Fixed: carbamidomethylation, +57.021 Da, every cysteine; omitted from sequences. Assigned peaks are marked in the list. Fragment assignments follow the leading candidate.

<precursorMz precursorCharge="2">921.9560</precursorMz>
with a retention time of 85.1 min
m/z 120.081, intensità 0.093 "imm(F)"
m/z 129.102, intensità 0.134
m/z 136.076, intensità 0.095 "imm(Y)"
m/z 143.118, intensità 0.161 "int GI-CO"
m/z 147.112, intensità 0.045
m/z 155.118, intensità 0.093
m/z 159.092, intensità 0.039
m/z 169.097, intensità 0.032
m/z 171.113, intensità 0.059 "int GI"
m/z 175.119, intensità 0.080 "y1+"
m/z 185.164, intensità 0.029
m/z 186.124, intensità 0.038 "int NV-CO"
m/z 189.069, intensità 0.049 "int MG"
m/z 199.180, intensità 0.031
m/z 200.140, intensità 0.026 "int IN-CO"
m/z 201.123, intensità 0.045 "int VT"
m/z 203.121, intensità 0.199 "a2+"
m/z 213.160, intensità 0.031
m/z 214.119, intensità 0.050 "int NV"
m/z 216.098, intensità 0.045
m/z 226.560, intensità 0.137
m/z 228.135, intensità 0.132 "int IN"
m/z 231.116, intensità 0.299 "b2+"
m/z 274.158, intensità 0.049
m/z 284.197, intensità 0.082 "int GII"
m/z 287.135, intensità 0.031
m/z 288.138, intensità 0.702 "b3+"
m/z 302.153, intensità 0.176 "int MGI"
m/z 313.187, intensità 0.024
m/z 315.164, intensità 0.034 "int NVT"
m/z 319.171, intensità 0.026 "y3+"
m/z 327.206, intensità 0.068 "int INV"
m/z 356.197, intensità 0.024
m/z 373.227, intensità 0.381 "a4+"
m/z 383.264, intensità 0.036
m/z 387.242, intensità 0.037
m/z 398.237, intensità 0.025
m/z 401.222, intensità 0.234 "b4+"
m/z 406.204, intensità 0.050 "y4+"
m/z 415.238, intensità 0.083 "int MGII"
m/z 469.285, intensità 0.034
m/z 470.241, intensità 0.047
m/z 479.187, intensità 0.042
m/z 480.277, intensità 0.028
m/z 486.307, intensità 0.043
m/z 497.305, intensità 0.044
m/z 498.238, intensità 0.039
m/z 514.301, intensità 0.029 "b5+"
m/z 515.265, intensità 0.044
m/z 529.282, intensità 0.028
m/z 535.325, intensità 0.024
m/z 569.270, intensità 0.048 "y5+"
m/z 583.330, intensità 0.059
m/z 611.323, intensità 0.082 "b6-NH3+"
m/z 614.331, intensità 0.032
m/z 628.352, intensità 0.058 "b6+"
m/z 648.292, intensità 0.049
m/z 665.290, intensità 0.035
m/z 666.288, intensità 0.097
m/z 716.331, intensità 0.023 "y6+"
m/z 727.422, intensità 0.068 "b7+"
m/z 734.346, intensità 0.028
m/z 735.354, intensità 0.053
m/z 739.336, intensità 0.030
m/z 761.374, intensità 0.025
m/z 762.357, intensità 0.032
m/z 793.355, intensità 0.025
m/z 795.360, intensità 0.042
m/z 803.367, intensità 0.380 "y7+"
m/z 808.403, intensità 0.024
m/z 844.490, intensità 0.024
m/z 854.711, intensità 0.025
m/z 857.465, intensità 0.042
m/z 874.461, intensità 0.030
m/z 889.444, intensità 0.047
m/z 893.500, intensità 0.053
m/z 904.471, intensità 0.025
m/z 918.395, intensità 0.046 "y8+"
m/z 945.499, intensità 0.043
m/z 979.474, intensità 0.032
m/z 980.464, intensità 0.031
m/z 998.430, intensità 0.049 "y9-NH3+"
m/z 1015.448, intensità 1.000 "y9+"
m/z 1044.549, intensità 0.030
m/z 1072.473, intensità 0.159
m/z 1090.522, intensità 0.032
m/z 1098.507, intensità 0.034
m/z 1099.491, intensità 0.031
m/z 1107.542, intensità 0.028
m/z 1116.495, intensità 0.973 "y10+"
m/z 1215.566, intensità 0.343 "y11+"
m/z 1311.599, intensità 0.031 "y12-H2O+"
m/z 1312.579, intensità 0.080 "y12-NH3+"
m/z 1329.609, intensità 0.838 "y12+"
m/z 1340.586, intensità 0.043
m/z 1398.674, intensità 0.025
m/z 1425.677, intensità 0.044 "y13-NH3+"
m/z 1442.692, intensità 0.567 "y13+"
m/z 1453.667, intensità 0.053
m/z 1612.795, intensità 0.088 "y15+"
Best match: VMGIINVTPDSFYSGSR
Confidence: very strong
Alternative assignments: none close
Elemental formula: C81H127N21O26S; Calculated monoisotopic mass: 1841.8982 Da; Precursor error: -0.4 ppm; Explained intensity: 76%; Protein match: Dihydropteroate synthase (Ferpe_0336, H9UAD4); Residues: 21-37; Protein's organism: Fervidobacterium pennivorans; Residues whose order the peaks leave open: V1-M2, G15-S16

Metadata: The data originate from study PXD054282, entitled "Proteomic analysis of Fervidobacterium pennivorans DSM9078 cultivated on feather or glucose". Biological source: Fervidobacterium pennivorans DSM 9078. Sample conditions: strain: DSM 9078; genome: CP003260. The sample was digested using trypsin. Analysis was carried out on Orbitrap Exploris 480.